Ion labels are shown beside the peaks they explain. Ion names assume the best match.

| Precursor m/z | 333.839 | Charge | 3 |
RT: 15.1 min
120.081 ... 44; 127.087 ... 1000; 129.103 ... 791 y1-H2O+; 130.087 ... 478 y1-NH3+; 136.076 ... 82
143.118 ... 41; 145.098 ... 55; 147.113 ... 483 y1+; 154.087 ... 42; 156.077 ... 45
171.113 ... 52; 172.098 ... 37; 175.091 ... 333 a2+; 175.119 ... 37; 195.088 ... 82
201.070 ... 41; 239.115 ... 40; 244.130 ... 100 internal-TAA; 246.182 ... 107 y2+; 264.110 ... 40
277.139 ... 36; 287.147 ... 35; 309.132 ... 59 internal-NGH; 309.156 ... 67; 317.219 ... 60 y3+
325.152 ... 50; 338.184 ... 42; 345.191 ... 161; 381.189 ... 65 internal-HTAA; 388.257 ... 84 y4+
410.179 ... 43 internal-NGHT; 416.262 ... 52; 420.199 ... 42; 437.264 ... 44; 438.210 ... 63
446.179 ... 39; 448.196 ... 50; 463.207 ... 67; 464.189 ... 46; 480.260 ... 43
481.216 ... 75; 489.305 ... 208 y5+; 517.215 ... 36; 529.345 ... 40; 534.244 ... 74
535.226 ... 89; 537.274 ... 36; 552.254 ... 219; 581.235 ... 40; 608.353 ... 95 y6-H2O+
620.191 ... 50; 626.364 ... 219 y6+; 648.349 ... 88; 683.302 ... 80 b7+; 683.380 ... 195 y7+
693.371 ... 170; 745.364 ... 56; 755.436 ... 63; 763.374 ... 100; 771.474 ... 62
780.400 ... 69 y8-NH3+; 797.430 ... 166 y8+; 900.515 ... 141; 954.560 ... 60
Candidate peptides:
- AMNGHTAAVK (confidence 99%)
Modified residues: none | Chemical formula: C41H70N14O13S | Calculated mass: 998.4967 Da | Intensity explained: 48% | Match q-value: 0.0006 | From protein: Ankyrin repeat domain-containing protein 17 (ANKRD17, O75179) | Position in protein: 1226-1235 | Residues whose order the peaks leave open: A1-M2

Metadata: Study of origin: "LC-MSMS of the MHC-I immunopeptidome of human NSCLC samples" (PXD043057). Species of origin: Homo sapiens. Sample details: material: lung tumor tissue; clinical group: non-small cell lung carcinoma; extract: MHC class I immunoprecipitation (W6/32), eluted peptides. These are peptides measured without any protease digest. Acquisition instrument: orbitrap.